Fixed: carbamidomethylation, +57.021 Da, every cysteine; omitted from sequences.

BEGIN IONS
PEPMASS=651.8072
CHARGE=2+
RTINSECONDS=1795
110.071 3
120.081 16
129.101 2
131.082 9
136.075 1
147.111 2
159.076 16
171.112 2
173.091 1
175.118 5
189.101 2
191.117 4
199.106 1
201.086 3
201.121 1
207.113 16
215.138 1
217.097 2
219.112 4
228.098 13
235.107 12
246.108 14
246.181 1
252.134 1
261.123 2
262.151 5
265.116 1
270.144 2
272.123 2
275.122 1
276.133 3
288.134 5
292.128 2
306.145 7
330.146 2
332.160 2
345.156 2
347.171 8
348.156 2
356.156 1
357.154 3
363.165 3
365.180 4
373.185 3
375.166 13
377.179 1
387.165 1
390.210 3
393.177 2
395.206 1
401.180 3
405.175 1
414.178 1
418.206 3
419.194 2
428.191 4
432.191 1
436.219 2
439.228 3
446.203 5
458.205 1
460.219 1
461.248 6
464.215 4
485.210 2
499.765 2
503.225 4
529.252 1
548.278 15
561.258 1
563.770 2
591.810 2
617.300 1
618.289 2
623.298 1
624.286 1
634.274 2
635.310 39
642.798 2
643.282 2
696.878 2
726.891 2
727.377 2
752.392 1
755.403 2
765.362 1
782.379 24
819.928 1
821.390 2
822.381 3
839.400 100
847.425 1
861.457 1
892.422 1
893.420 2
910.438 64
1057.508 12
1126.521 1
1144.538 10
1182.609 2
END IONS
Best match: SASFAGFSSAQSR, probability 99%
Mods: none
Molecular formula: C55H83N17O20
Calculated monoisotopic mass: 1301.6000 Da
Precursor mass error: -0.1 ppm
Cleavages seen: 11 of 12
Fragment assignments:
imm(F)	120.08
a(2)	131.08
b(2)	159.08
y(1)	175.12
int(FA-CO)	191.12
int(SF-CO)	207.11
int(SF-H2O)	217.10
int(FA)	219.11
b(3)-H2O	228.10
int(SF)	235.11
b(3)	246.11
y(2)	262.15
int(FAG)	276.13
int(ASF-H2O)	288.13
int(GFS)	292.13
int(ASF)	306.15
int(SFAG)	363.17
a(4)	365.18
y(3)-NH3	373.19
b(4)-H2O	375.17
int(ASFA)	377.18
y(3)	390.21
b(4)	393.18
a(5)	436.22
b(5)-H2O	446.20
y(4)	461.25
b(5)	464.22
b(6)-H2O	503.23
y(10)^2+	529.25
y(5)	548.28
y(11)-H2O^2+	563.77
y(6)-H2O	617.30
y(6)-NH3	618.29
y(6)	635.31
precursor-H2O^2+	642.80
y(7)	782.38
y(8)-H2O	821.39
y(8)-NH3	822.38
y(8)	839.40
y(9)-H2O	892.42
y(9)-H2O 13C	893.42
y(9)	910.44
y(10)	1057.51
y(11)-H2O	1126.52
y(11)	1144.54

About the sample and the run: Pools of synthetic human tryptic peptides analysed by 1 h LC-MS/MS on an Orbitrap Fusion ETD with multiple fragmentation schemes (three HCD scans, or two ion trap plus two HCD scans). MS2 fragmentation method: HCD. Origin: chemical peptide synthesis.